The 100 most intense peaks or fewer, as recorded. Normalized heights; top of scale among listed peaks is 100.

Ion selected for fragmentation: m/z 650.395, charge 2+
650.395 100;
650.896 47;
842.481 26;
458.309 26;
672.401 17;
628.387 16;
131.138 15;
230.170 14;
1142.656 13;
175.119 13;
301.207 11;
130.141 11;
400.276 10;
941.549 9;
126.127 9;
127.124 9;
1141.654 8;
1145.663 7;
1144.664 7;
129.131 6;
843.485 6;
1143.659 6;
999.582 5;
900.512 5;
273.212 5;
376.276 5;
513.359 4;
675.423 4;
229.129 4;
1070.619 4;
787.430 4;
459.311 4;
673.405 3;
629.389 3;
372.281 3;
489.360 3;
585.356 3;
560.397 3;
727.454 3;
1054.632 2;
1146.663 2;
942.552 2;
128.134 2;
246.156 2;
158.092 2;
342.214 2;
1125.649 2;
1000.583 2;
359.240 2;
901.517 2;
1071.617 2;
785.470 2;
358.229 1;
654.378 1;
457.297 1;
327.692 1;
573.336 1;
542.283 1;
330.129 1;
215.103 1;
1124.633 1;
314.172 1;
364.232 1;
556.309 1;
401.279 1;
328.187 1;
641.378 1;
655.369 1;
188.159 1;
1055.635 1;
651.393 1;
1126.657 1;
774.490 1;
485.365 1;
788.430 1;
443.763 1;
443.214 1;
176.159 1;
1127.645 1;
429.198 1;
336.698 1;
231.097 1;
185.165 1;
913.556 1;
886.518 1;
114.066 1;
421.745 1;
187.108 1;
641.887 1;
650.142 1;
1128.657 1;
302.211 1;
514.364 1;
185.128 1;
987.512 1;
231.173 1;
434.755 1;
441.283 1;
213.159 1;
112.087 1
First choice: [TMT6plex]-AVIDVDVIAR
Assignment confidence: confident
Modifications: a TMT 6/10/11-plex tag on the N-terminus; Calculated monoisotopic mass: 1298.7761 Da; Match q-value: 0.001; Source protein: Dephospho-CoA kinase domain-containing protein (Dcakd, Q8BHC4); Protein positions: 27-36; Protein's organism: Mus musculus; Residues whose order the peaks leave open: none
Ions assigned: 650.40 = p++; 650.90 = p++ iso1; 842.48 = b(6); 458.31 = y(4); 672.40 = y(6); 628.39 = b(4); 131.14 = reporter; 230.17 = intact tag; 175.12 = y(1); 301.21 = b(1); 130.14 = reporter; 400.28 = b(2); 941.55 = b(7); 126.13 = reporter; 127.12 = reporter; 129.13 = reporter; 843.49 = b(6) iso1; 999.58 = y(9); 900.51 = y(8); 273.21 = a(1); 513.36 = b(3); 229.13 = y(2)-NH3; 787.43 = y(7); 459.31 = y(4) iso1; 673.41 = y(6) iso1; 629.39 = b(4) iso1; 372.28 = a(2); 727.45 = b(5); 1054.63 = b(8); 942.55 = b(7) iso1; 128.13 = reporter; 246.16 = y(2); 158.09 = y(1)-NH3; 342.21 = y(3)-NH3; 1000.58 = y(9) iso1; 359.24 = y(3); 901.52 = y(8) iso1; 573.34 = y(5); 330.13 = internal DVD; 215.10 = internal DV; 314.17 = internal VDV; 556.31 = y(5)-NH3; 401.28 = b(2) iso1; 328.19 = internal VID; 1055.64 = b(8) iso1; 651.39 = p++ iso2; 485.37 = a(3); 788.43 = y(7) iso1; 443.21 = internal IDVD; 429.20 = internal DVDV; 185.17 = internal VI-CO; 913.56 = a(7); 187.11 = internal DV-CO; 302.21 = b(1) iso1; 514.36 = b(3) iso1; 185.13 = internal IA; 231.17 = intact tag iso1; 441.28 = y(4)-NH3; 213.16 = internal VI; 112.09 = immonium R-NH3

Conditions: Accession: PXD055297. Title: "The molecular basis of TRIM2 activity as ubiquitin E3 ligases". Organisms in this study: Homo sapiens and Mus musculus. Recorded for this sample: method: TMT isobaric labelling, high pH reversed-phase fractionation, nanoLC-MS/MS DDA; fraction: fraction 11. The sample was digested using trypsin. Spectra were acquired by HCD fragmentation.